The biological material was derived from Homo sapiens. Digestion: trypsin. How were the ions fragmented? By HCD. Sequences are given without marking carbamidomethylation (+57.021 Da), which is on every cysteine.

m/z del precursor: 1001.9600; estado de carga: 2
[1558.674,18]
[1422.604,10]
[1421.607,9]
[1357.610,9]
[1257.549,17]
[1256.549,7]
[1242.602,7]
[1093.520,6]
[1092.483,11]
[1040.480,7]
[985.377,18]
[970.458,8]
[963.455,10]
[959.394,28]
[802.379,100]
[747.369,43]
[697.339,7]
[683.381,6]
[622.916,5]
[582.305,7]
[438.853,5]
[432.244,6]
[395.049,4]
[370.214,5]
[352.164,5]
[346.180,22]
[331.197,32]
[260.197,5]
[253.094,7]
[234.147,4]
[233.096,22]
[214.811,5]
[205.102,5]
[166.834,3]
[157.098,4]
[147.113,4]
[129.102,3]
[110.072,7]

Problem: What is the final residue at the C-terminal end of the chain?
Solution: Lysine, K.

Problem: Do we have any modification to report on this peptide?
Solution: Yes, the peptide carries oxidation on M14.

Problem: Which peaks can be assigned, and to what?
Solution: 147.11: y1 +K, 234.15: y2 +S, 331.20: y3 +P, 432.24: y4 +T, 747.37: y7 +PAM(ox), 963.46: y9 +SE, 1092.48: y10 +E, 1421.61: y13 +DDV, 1558.67: y14 +H, 233.10: b2 +TM, 346.18: b3 +I, 582.31: b5 +VH, 697.34: b6 +D, 1040.48: b9 +DVE, 1256.55: b11 +SE, 129.10: y1-H2O, 1357.61: y13-CH4SO, 205.10: a2, 253.09: int. HD, 352.16: int. VHD, 110.07: imm. H, 1422.60: y13 isotope

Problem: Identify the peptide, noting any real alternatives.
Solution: TMIVHDDVESEPAM(ox)TPSK
How sure: secure